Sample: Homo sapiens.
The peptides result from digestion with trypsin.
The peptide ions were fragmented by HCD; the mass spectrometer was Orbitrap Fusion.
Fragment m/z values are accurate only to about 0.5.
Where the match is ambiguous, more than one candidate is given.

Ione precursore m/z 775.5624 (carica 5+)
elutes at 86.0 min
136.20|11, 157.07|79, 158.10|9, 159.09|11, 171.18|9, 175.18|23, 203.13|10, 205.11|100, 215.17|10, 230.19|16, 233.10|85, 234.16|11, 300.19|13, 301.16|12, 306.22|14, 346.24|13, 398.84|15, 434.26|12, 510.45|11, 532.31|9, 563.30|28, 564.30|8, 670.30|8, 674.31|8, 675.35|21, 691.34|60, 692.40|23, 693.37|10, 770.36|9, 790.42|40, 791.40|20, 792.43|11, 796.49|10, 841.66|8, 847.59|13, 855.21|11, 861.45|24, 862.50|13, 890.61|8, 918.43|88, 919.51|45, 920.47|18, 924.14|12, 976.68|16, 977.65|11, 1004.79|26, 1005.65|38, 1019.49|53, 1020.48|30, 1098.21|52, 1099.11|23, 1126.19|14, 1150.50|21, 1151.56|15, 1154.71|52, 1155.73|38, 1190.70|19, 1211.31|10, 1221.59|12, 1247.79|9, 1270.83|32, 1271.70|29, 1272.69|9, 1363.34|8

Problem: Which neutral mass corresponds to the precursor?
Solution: Subtract 1.00728 from the m/z and multiply the result by 5: 3872.776 Da.

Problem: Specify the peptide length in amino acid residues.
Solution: Number of residues: 37.

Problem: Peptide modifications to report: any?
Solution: None to report.

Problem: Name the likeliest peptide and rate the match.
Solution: TMIGEPMNFVHLTHIGSGEMGAGDGLAMTGAVQEQMR
Match confidence: 99%

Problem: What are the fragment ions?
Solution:
y1 +R: 175.18
y2 +M: 306.22
y3 +Q: 434.26
y4 +E: 563.30
y5 +Q: 691.34
y6 +V: 790.42
y7 +A: 861.45
y8 +G: 918.43
y9 +T: 1019.49
y9++: 510.45
y10 +M: 1150.50
y11 +A: 1221.59
y19++: 976.68
b2 +TM: 233.10
b3 +I: 346.24
b5 +GE: 532.31
b25++: 1270.83
b25+++: 847.59
y1-H2O: 157.07
y5-NH3: 674.31
b2-H2O: 215.17
a2: 205.11
y4 isotope: 564.30
y5 isotope: 692.40
y6 isotope: 791.40
y7 isotope: 862.50
y8 isotope: 919.51
y9 isotope: 1020.48
y10 isotope: 1151.56

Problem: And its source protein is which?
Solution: CDC42 small effector protein 1 (CDC42SE1, Q9NRR8), residues 28 to 64.

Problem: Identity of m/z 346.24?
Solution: m/z 346.24: b3, the first 3 residues (TMI), charge 1+.